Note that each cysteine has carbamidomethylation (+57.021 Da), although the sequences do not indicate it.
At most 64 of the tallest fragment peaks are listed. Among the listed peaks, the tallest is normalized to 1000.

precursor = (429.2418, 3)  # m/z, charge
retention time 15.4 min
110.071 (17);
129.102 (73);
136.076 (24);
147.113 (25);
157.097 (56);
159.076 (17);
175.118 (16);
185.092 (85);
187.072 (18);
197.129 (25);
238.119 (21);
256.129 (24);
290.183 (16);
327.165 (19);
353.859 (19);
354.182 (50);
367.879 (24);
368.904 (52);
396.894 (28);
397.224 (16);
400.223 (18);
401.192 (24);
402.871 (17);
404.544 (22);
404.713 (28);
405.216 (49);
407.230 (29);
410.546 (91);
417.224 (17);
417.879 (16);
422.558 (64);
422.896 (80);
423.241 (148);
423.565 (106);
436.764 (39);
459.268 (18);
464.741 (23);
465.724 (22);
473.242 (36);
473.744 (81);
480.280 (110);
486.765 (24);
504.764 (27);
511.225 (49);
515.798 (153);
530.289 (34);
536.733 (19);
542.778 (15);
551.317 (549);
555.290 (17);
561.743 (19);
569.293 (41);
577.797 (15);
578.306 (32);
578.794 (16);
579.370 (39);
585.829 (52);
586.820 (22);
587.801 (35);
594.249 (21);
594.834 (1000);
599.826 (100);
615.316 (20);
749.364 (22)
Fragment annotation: 175.118 y1 | 290.183 y5^2+ | 436.764 y7^2+ | 480.280 y8^2+ | 515.798 y9^2+ | 551.317 y10^2+ | 367.879 y10^3+ | 594.834 y11^2+ | 396.894 y11^3+ | 185.092 b2 | 256.129 b3 | 327.165 b4 | 354.182 b7^2+ | 585.829 y11-H2O^2+ | 238.119 b3-H2O | 157.097 a2 | 423.241 precursor-H2O^3+ | 423.565 precursor-NH3^3+ | 159.076 int(SA) | 110.071 immonium H
Assignment: PSAASHRPPLPR
Match confidence: almost certain
Modified residues: none
Monoisotopic mass: 1284.7051 Da
Mass error: -1.2 ppm
Explained intensity: 64%
Bond coverage: 7 of 11
Neutral mass: 1284.704 Da

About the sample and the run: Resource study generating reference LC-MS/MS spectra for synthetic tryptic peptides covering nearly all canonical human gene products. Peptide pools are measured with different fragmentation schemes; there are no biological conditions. Peptides were fragmented with HCD. The sample consists of synthetic peptides.